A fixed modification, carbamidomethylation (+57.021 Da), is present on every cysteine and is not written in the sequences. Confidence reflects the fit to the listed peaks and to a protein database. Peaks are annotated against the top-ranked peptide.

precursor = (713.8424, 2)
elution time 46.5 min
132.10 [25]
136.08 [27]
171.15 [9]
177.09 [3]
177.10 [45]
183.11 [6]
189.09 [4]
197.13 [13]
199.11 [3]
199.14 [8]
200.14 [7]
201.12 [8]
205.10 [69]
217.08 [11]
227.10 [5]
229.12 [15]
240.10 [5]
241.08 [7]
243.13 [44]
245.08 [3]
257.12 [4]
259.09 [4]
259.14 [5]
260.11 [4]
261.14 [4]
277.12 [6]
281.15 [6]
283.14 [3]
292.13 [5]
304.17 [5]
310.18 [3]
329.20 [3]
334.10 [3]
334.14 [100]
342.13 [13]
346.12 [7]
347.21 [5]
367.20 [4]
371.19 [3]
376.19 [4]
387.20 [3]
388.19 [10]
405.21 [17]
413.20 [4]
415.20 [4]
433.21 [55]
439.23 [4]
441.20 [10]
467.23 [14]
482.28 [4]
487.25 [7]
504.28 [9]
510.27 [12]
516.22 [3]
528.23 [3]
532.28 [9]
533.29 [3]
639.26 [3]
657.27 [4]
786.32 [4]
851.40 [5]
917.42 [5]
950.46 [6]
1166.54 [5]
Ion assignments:
132.10  y1 +L
261.14  y2 +E
917.42  y8
200.14  b2 +AK
347.21  b3 +F
510.27  b4 +Y
851.40  b7 +PED
950.46  b8 +V
1166.54  b10 +SE
243.13  y2-H2O
183.11  b2-NH3
329.20  b3-H2O
467.23  b8-NH3^2
482.28  a4
342.13  internal PED
439.23  internal KFY
441.20  internal PEDV
528.23  internal PEDVS
657.27  internal PEDVSE
136.08  immonium Y
Peptide: AKFYPEDVSEEL [0.99]
Formula: C65H95N13O23
Calculated monoisotopic mass: 1425.6664 Da
Protein: Moesin (Msn, P26041)
Precursor neutral mass: 1425.670 Da

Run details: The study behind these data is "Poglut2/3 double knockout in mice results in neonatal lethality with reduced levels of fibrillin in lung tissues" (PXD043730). Taxon: Mus musculus. The protease here was trypsin. Data were collected with HCD fragmentation on Q Exactive.